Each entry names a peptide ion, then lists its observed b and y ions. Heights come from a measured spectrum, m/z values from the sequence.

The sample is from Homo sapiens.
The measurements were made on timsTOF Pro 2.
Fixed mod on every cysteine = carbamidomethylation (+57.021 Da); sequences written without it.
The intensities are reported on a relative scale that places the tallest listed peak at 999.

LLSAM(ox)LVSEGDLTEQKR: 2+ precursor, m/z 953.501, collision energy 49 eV
(303.214 999) (y2)
(385.245 456) (b4)
(431.272 248) (y3)
(532.280 488) (b5)
(560.315 448) (y4)
(645.364 527) (b6)
(744.432 431) (b7)
(946.495 376) (y8)
(960.507 424) (b9)
(1075.538 392) (y9)
(1162.570 503) (y10)
(1261.638 951) (y11)
(1374.722 527) (y12)
(1521.758 312) (y13)

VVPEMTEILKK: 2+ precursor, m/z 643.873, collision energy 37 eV
(275.208 355) (y2)
(501.376 429) (y4)
(630.419 182) (y5)
(731.466 454) (y6)
(862.507 553) (y7)
(991.549 644) (y8)
(1088.602 999) (y9)

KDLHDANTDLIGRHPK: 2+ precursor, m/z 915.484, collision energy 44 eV
(537.326 736) (y4)
(594.347 768) (y5)
(609.299 516) (b5)
(680.336 889) (b6)
(794.379 922) (b7)
(1010.454 604) (b9)
(1150.633 790) (y10)
(1221.670 999) (y11)

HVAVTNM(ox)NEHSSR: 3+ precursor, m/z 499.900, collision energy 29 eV
(237.135 171) (b2)
(262.151 134) (y2)
(308.172 253) (b3)
(349.183 369) (y3)
(385.187 377) (b7++)
(407.240 235) (b4)
(438.685 354) (y7++)
(486.242 220) (y4)
(495.707 507) (y8++)
(508.288 421) (b5)
(546.230 164) (y9++)
(595.765 671) (y10++)
(615.284 220) (y5)
(622.331 306) (b6)
(631.283 999) (y11++)
(680.817 287) (y12++)
(729.327 291) (y6)
(769.366 242) (b7)
(876.363 332) (y7)
(990.406 239) (y8)
(1012.452 153) (b9)
(1091.453 78) (y9)
(1190.522 75) (y10)

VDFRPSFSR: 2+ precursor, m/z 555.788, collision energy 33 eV
(262.151 999) (y2)
(496.251 401) (y4)
(593.304 350) (y5)
(849.425 481) (b7)
(936.457 379) (b8)